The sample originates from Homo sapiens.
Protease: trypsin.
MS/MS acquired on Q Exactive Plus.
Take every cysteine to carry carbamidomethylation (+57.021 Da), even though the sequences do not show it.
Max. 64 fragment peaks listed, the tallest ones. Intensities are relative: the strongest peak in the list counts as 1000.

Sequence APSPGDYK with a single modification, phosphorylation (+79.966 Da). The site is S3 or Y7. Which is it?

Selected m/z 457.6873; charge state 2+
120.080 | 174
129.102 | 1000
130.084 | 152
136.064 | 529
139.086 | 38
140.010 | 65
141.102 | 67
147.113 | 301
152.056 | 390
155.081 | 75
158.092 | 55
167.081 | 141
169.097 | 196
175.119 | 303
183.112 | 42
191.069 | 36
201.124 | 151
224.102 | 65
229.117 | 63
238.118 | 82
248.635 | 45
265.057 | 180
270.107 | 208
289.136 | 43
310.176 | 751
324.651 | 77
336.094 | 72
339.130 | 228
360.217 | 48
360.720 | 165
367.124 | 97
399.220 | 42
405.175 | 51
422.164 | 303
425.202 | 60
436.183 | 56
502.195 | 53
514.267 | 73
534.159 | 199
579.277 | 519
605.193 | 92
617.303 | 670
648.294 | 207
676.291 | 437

ion(s): y2 at 310.176, y5 at 579.277 and b6 at 605.193 | fits: S3 | does not fit: Y7. Site assignment: S3 (APS[Phospho]PGDYK).

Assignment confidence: 0.99
Fragment ions:
y1-H2O 129.102
y1-NH3 130.084
a2 141.102
y1 147.113
b2 169.097
b3-H3PO4 238.118
internal PGD 270.107
y2 310.176
y6-H3PO4(2+) 324.651
b3 336.094
y7(2+) 422.164
y3 425.202
internal PS[Phospho]PGD 534.159
y5 579.277
b6 605.193
y6-H3PO4 648.294